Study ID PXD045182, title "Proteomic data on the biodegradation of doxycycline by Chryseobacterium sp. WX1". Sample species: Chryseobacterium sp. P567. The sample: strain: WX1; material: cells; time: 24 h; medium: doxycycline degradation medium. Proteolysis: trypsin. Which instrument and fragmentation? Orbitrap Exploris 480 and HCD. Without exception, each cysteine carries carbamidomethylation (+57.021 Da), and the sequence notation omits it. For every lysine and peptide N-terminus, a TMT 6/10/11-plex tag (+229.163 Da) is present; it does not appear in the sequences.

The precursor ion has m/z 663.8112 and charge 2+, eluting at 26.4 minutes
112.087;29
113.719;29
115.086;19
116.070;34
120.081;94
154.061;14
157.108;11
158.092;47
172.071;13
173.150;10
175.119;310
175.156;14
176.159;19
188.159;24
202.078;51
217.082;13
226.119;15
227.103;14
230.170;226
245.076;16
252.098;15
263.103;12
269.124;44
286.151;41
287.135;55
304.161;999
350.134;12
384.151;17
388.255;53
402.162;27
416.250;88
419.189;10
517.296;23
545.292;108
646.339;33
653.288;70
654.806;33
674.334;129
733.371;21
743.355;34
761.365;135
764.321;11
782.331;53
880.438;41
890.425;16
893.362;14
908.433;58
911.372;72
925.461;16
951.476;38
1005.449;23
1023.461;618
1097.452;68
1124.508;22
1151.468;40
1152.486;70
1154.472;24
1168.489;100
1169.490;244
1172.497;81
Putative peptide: WEESFDER
P(correct): 99%
Competing matches: n/a
Molecular formula: C56[13C]4H84N13[15N]O20 | Precursor mass error: -0.9 ppm | Matched intensity: 77% | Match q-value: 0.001 | Observed mass: 1325.608 Da
Peak annotations:
112.087;29 imm(R-NH3)
113.719;29 none
115.086;19 none
116.070;34 none
120.081;94 imm(F)
154.061;14 none
157.108;11 y1-H2O
158.092;47 y1-NH3
172.071;13 none
173.150;10 none
175.119;310 y1
175.156;14 none
176.159;19 none
188.159;24 none
202.078;51 none
217.082;13 ES internal
226.119;15 none
227.103;14 none
230.170;226 cleaved tag
245.076;16 DE internal
252.098;15 none
263.103;12 FD internal
269.124;44 none
286.151;41 y2-H2O
287.135;55 y2-NH3
304.161;999 y2
350.134;12 SFD internal
384.151;17 none
388.255;53 a1
402.162;27 y3-NH3
416.250;88 b1
419.189;10 y3
517.296;23 a2
545.292;108 b2
646.339;33 a3
653.288;70 y5
654.806;33 prec-H2O++
674.334;129 b3
733.371;21 a4
743.355;34 b4-H2O
761.365;135 b4
764.321;11 y6-H2O
782.331;53 y6
880.438;41 a5
890.425;16 b5-H2O
893.362;14 y7-H2O
908.433;58 b5
911.372;72 y7
925.461;16 none
951.476;38 none
1005.449;23 b6-H2O
1023.461;618 b6
1097.452;68 none
1124.508;22 none
1151.468;40 none
1152.486;70 none
1154.472;24 none
1168.489;100 none
1169.490;244 none
1172.497;81 none